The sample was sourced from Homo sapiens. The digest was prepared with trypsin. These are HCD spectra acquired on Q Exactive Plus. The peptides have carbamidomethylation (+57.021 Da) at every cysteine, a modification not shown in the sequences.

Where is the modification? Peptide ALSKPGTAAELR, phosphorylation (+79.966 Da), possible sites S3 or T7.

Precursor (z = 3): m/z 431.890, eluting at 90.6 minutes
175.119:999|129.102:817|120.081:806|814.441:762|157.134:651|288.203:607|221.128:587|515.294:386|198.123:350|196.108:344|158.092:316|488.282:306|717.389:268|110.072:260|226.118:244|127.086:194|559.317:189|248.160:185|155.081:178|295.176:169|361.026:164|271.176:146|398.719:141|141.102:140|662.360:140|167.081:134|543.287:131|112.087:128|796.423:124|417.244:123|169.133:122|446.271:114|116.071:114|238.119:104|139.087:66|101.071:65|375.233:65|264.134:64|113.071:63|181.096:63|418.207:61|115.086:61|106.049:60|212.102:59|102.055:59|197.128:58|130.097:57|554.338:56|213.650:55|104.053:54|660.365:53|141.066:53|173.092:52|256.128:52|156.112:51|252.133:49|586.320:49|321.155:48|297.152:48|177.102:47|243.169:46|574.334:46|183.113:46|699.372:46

site: S3 | peptide: ALS[Phospho]KPGTAAELR. On the basis of y6 at 660.365, y7 at 717.389 and y8 at 814.441, the site that fits is S3, not T7.

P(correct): 0.98
Annotated peaks:
102.055  imm. E
112.087  imm. R-NH3
157.134  a2
158.092  y1-NH3
175.119  y1
238.119  internal PGT-H2O
256.128  internal PGT
271.176  y2-NH3
288.203  y2
398.719  y8-H2O++
417.244  y3
488.282  y4
559.317  y5
660.365  y6
699.372  y7-H2O
717.389  y7
796.423  y8-H2O
814.441  y8